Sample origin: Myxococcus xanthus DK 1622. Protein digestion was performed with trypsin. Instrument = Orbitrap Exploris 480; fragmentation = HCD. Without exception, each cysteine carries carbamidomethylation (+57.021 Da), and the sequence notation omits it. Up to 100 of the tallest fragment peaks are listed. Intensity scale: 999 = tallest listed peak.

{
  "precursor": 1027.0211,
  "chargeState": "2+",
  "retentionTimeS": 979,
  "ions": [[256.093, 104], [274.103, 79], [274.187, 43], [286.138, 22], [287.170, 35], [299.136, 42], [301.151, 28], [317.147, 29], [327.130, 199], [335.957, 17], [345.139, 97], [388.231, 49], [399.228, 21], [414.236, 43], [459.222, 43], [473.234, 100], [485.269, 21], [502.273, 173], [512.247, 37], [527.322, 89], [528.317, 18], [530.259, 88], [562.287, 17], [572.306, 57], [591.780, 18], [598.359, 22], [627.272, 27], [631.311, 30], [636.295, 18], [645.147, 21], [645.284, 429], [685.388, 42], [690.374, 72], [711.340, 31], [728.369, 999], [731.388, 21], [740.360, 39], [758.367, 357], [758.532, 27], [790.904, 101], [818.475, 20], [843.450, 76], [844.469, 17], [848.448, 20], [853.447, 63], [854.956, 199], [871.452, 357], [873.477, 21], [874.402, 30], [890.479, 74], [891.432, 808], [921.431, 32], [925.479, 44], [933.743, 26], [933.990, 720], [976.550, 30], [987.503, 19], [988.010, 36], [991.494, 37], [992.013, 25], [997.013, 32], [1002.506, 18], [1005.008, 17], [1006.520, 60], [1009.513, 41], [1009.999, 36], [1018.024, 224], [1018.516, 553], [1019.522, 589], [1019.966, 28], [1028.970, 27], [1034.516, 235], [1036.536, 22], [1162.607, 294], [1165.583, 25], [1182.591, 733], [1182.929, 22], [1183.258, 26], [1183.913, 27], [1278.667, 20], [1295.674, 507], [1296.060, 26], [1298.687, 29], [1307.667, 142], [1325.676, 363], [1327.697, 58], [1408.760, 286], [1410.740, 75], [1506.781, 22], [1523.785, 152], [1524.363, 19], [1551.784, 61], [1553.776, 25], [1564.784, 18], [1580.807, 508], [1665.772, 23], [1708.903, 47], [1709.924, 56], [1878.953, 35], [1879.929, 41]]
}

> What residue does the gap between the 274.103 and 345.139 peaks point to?
Measured gap 71.036 versus residue mass 71.037: a match to alanine (A).

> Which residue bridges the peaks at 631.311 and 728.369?
Observed difference: 97.058. Matching residue: proline (P). Residue mass: 97.053.

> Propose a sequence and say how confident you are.
ADSAKGDIIYKYPENNVR
Estimated probability: 0.99
Not ruled out: nothing close

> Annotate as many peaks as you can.
mz,ion
274.19,y2
388.23,y3
502.27,y4
631.31,y5
728.37,y6
891.43,y7
1019.52,y8
1182.59,y9
1295.67,y10
1408.76,y11
1523.79,y12
1580.81,y13
790.90,y13 2+
1708.90,y14
854.96,y14 2+
890.48,y15 2+
933.99,y16 2+
991.49,y17 2+
274.10,b3
345.14,b4
473.23,b5
530.26,b6
645.28,b7
758.37,b8
871.45,b9
1034.52,b10
1162.61,b11
1325.68,b12
711.34,y6-NH3
874.40,y7-NH3
1002.51,y8-NH3
925.48,y16-NH3 2+
256.09,b3-H2O
327.13,b4-H2O
512.25,b6-H2O
627.27,b7-H2O
740.36,b8-H2O
853.45,b9-H2O
1307.67,b12-H2O
317.15,a4
1006.52,a10
1018.02,prec-H2O 2+
1018.52,prec-NH3 2+
286.14,internal GDI
287.17,internal SAK
301.15,internal KGD
414.24,internal KGDI

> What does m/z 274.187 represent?
The peak at m/z 274.187 is the ion y2, which here means the last 2 residues (VR), charge 1+.